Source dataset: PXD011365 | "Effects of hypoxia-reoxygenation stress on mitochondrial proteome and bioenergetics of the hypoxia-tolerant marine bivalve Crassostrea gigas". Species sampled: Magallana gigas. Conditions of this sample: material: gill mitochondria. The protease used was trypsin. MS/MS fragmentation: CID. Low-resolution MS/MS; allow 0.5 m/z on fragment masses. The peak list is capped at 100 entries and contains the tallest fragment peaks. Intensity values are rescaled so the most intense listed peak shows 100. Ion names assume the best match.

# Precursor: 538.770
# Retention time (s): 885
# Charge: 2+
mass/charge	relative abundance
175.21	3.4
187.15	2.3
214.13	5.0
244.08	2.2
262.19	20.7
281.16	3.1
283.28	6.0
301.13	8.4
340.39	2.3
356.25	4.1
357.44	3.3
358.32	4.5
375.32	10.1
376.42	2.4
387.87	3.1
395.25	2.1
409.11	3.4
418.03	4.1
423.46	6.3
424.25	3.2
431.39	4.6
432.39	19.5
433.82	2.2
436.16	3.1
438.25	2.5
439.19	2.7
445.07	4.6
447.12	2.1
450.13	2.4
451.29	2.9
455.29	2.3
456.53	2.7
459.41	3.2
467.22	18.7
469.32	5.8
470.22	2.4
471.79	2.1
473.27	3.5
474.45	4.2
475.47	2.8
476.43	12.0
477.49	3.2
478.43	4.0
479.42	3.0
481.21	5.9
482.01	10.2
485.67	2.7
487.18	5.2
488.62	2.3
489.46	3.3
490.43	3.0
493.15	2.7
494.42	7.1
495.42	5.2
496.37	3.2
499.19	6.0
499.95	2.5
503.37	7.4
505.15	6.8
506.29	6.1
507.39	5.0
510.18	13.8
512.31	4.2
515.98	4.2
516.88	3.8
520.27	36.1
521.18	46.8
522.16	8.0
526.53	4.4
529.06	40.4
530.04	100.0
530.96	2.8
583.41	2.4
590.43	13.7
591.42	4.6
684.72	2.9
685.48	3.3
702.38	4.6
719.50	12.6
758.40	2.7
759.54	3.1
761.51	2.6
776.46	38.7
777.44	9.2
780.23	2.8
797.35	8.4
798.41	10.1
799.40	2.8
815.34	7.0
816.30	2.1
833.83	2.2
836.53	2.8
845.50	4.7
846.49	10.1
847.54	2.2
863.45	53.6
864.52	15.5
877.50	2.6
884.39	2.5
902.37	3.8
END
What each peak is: 175.21 = y1, 214.13 = b3, 262.19 = y2, 283.28 = b4-H2O, 301.13 = b4, 375.32 = y3, 376.42 = y3 13C, 432.39 = y8(2+), 469.32 = b6-H2O, 470.22 = b6-H2O 13C, 476.43 = y4, 477.49 = y4 13C, 482.01 = y9(2+), 487.18 = b6, 510.18 = y10(2+), 530.04 = precursor-H2O(2+), 590.43 = y5, 591.42 = y5 13C, 719.50 = y6, 758.40 = y7-H2O, 776.46 = y7, 777.44 = y7 13C, 797.35 = b9-H2O, 798.41 = b9-NH3, 799.40 = b9-NH3 13C, 845.50 = y8-H2O, 846.49 = y8-NH3, 847.54 = y8-NH3 13C, 863.45 = y8, 864.52 = y8 13C
Possible identities:
1) GGVSGENTISR [99%]
Mods: none
Elemental formula: C42H73N15O18
Theoretical neutral mass: 1075.5258 Da
Cleavages seen: 10 of 10
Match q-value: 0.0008
Stretches of unproven order: none